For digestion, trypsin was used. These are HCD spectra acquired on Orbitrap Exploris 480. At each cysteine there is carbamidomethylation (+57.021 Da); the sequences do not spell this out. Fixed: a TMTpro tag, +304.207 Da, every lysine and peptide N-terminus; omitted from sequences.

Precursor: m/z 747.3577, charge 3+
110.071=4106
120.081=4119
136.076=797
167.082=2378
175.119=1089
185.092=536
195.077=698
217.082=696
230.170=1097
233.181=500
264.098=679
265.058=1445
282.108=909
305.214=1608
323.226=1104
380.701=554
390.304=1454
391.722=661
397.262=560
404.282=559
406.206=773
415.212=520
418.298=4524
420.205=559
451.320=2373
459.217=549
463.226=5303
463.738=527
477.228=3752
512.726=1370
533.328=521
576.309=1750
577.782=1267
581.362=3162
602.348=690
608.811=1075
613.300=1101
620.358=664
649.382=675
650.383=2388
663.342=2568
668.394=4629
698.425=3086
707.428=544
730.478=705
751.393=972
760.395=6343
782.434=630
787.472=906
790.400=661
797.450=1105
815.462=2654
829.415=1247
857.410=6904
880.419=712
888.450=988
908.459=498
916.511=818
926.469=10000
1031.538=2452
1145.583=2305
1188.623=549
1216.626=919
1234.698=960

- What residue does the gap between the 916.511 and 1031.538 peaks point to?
  Delta = 115.027; match: aspartate (D) (residue mass 115.027).

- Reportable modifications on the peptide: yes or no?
  Yes. Modification entry: phosphorylation on S10.

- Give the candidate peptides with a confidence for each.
  IYSFTDNAPS(ph)PSIGGSSR
Match probability: 0.99
Alternatives: none

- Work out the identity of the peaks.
  175.12 = y1 | 406.21 = y4 | 463.23 = y5 | 576.31 = y6 | 663.34 = y7 | 760.40 = y8 | 380.70 = y8++ | 512.73 = y10++ | 418.30 = b1 | 581.36 = b2 | 668.39 = b3 | 815.46 = b4 | 916.51 = b5 | 1031.54 = b6 | 1145.58 = b7 | 1216.63 = b8 | 829.42 = y9-H3PO4 | 415.21 = y9-H3PO4++ | 926.47 = y10-H3PO4 | 463.74 = y10-H3PO4++ | 650.38 = b3-H2O | 797.45 = b4-H2O | 390.30 = a1 | 787.47 = a4 | 1188.62 = a8 | 167.08 = internal PS-H2O | 185.09 = internal PS | 217.08 = internal TD | 265.06 = internal PS(ph) | 120.08 = imm. F | 136.08 = imm. Y | 305.21 = intact tag

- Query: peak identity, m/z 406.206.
  You are looking at y4 at m/z 406.206, which corresponds to the last 4 residues (GSSR), charge 1+.

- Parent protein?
  Zinc finger protein 609 (ZNF609, O15014), residues 795 to 812.

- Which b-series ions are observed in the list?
  b1, b2, b3, b4, b5, b6, b7 and b8.